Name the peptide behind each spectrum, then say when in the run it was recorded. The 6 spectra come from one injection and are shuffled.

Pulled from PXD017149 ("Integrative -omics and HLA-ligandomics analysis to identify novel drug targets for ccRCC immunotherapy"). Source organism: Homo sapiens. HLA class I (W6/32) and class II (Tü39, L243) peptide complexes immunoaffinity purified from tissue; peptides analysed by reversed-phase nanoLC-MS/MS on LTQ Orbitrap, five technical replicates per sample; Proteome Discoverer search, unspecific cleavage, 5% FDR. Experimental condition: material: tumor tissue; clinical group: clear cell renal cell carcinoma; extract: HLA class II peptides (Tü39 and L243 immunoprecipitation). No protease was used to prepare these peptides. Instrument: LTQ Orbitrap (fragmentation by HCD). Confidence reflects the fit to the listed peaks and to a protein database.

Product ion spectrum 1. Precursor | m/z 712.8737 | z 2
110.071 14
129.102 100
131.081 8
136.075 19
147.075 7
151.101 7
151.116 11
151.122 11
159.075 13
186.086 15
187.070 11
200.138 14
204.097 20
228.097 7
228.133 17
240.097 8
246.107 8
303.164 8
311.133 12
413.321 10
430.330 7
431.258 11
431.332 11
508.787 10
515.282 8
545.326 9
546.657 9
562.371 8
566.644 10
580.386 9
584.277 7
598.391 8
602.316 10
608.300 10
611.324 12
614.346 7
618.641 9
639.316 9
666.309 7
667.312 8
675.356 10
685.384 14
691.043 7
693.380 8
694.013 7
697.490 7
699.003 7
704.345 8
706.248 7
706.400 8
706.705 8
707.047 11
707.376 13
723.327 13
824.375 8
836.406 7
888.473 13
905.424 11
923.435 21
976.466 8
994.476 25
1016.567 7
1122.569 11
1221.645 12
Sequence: SASYKADTVAKVQG
Probability correct: 99%
Ions assigned:
204.10,y2
303.16,y3
431.26,y4
888.47,y9
1016.57,y10
508.79,y10++
159.08,b2
246.11,b3
608.30,b6
723.33,b7
824.38,b8
923.44,b9
994.48,b10
1122.57,b11
1221.65,b12
611.32,b12++
675.36,b13++
186.09,y2-H2O
187.07,y2-NH3
685.38,y7-NH3
228.10,b3-H2O
905.42,b9-H2O
976.47,b10-H2O
602.32,b12-H2O++
131.08,a2
200.14,internal KA
228.13,internal VQ
136.08,Imm-Y
RT (min): 32.4

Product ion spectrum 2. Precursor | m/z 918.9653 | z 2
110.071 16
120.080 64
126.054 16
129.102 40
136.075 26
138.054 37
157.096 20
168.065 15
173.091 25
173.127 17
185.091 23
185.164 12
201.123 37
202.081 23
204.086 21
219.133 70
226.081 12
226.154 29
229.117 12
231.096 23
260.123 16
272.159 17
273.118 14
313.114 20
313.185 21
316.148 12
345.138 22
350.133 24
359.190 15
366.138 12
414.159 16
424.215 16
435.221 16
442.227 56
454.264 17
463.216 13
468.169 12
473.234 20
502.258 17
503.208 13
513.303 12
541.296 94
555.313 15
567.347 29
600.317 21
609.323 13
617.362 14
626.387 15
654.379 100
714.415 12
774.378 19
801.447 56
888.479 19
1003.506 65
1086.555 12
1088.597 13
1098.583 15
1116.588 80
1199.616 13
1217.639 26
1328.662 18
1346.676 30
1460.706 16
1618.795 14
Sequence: SPKEVIFSDITENSATV
Probability correct: 99%
Ions assigned:
219.13,y2
185.09,b2
313.19,b3
442.23,b4
541.30,b5
654.38,b6
801.45,b7
888.48,b8
1003.51,b9
502.26,b9++
1116.59,b10
1217.64,b11
609.32,b11++
1346.68,b12
774.38,b14++
1618.80,b15
201.12,y2-H2O
272.16,y3-H2O
359.19,y4-H2O
473.23,y5-H2O
424.22,b4-H2O
1098.58,b10-H2O
1199.62,b11-H2O
600.32,b11-H2O++
1328.66,b12-H2O
157.10,a2
513.30,a5
626.39,a6
1088.60,a10
173.09,internal AT
202.08,internal NS
226.15,internal PK
229.12,internal EV
231.10,internal TE
260.12,internal SAT
273.12,internal NSA
316.15,internal SDI
345.14,internal TEN
350.13,internal FSD
454.26,internal PKEV
463.22,internal IFSD
567.35,internal PKEVI
714.42,internal PKEVIF
120.08,Imm-F
RT (min): 69.6

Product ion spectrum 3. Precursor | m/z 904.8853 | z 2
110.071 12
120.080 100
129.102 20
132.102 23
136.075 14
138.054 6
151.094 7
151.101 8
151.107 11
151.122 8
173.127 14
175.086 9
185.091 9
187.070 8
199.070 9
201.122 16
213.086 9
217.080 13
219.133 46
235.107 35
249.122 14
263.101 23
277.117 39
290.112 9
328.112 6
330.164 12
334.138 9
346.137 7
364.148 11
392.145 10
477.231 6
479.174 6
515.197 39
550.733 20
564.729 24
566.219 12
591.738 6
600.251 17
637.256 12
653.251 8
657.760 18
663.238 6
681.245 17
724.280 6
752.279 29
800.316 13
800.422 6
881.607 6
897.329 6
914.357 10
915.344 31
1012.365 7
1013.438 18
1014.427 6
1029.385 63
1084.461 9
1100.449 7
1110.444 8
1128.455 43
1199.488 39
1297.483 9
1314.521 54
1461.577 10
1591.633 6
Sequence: DPDDTHAYNVADFESL
Probability correct: 99%
Ions assigned:
132.10,y1
219.13,y2
213.09,b2
328.11,b3
681.25,b6
752.28,b7
915.34,b8
1029.39,b9
515.20,b9++
1128.46,b10
564.73,b10++
1199.49,b11
600.25,b11++
1314.52,b12
657.76,b12++
1461.58,b13
201.12,y2-H2O
330.16,y3-H2O
477.23,y4-H2O
663.24,b6-H2O
897.33,b8-H2O
1012.37,b9-NH3
1110.44,b10-H2O
591.74,b11-NH3++
1297.48,b12-NH3
185.09,a2
653.25,a6
187.07,internal AD
199.07,internal DT-H2O
217.08,internal DT
235.11,internal AY
249.12,internal FE-CO
263.10,internal DF
277.12,internal FE
334.14,internal ADF
346.14,internal FES-H2O
364.15,internal FES
392.15,internal DFE
479.17,internal DFES
566.22,internal PDDTH
637.26,internal PDDTHA
110.07,Imm-H
120.08,Imm-F
136.08,Imm-Y
RT (min): 76.1

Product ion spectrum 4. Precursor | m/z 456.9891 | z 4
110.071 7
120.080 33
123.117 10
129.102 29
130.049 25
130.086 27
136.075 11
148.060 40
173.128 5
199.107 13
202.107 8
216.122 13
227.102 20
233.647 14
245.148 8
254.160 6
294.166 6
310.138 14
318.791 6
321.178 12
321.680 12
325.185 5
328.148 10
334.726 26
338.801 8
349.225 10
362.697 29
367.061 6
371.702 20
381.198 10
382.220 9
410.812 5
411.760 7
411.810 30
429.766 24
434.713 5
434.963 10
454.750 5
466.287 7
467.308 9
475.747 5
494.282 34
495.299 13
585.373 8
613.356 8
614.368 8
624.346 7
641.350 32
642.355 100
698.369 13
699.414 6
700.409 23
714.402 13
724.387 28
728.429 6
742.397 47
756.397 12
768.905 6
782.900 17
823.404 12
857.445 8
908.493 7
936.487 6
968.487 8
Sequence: RHSIFTPETNPRAGLE
Probability correct: 99%
Ions assigned:
148.06,y1
642.36,y6
321.68,y6++
756.40,y7
857.45,y8
294.17,b2
381.20,b3
494.28,b4
641.35,b5
321.18,b5++
742.40,b6
371.70,b6++
968.49,b8
782.90,b14++
130.05,y1-H2O
624.35,y6-H2O
724.39,b6-H2O
362.70,b6-H2O++
475.75,b8-H2O++
466.29,a4
613.36,a5
714.40,a6
199.11,internal TP
227.10,internal PE
254.16,internal PR
310.14,internal TPE-H2O
328.15,internal TPE
382.22,internal PRAG
495.30,internal PRAGL
110.07,Imm-H
120.08,Imm-F
RT (min): 46.7

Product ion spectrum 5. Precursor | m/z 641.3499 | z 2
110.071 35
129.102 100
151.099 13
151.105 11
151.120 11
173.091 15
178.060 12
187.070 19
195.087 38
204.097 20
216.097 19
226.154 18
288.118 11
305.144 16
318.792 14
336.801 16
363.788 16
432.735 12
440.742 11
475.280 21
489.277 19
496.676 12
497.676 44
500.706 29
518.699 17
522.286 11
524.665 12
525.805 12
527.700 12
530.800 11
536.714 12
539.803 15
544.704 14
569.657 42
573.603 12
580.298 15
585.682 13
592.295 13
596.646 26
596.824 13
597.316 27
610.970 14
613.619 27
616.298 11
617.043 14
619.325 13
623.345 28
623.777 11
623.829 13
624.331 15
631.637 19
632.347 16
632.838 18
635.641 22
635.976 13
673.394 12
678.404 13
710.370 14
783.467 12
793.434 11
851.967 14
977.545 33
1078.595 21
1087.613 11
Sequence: GHGKKVADALTNA
Probability correct: 99%
Ions assigned:
204.10,y2
305.14,y3
1087.61,y11
195.09,b2
678.40,b7
793.43,b8
432.74,b9++
977.55,b10
489.28,b10++
1078.60,b11
539.80,b11++
596.82,b12++
187.07,y2-NH3
288.12,y3-NH3
530.80,b11-H2O++
632.35,precursor-H2O++
632.84,precursor-NH3++
110.07,Imm-H
RT (min): 27.8

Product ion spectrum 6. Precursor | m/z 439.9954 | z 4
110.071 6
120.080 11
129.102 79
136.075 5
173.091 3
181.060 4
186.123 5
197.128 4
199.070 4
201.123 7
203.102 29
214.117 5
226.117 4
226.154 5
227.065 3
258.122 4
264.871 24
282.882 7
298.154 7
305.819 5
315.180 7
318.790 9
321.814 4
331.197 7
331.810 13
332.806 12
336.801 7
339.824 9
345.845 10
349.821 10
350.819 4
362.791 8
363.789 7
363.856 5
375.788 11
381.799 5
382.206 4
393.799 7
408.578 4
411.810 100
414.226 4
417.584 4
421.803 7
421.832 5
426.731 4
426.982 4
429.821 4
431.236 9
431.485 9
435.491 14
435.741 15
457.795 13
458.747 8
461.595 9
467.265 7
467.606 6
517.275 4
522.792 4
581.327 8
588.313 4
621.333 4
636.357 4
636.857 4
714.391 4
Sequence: EDIKLNKAEKAWKPS
Probability correct: 99%
Ions assigned:
203.10,y2
331.20,y3
517.28,y4
588.31,y5
458.75,y8++
522.79,y9++
636.36,y11++
414.23,y7-H2O++
227.07,b2-H2O
581.33,b5-H2O
435.49,precursor-H2O++++
435.74,precursor-NH3++++
636.86,y11++ isotope
RT (min): 38.8